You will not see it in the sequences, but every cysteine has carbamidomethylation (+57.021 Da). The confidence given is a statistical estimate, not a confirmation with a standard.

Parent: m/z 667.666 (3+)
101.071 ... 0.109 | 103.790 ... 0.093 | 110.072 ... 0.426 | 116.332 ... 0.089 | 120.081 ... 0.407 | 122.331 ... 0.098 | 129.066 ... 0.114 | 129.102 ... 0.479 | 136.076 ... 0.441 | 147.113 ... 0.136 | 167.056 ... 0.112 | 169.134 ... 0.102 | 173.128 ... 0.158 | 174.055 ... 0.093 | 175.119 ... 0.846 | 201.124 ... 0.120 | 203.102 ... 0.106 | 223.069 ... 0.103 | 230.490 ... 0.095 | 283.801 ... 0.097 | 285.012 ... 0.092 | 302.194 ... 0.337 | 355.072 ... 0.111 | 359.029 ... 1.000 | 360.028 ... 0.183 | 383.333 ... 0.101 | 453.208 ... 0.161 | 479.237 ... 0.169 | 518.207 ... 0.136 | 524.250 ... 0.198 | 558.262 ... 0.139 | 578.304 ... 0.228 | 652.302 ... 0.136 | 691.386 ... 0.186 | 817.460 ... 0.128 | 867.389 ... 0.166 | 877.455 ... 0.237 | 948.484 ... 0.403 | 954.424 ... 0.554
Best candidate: GANVHVIADAVSSQQAYDR (99%)
Modified residues: none | Elemental formula: C84H133N27O30 | Explained intensity: 49% | Bond coverage: 12 of 18 | Protein match: Isochorismatase-like domain-containing protein (PHATRDRAFT_27696, B7G0F0) | Species: Phaeodactylum tricornutum | Precursor neutral mass: 1999.976 Da
Ion assignments: y1 = 175.12, y3 = 453.21, y4 = 524.25, y5 = 652.30, y7 = 867.39, y8 = 954.42, b2 = 129.07, b5 = 479.24, b6 = 578.30, b7 = 691.39, b9 = 877.46, b10 = 948.48, a2 = 101.07, H immonium = 110.07, Y immonium = 136.08

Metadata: The sample analysed here came from Phaeodactylum tricornutum. Conditions of this sample: strain: Pt1 CCMP2561; material: cells; time: 7 days. Enzymatic digestion was performed using trypsin. How were the spectra acquired? On Q Exactive HF, using HCD.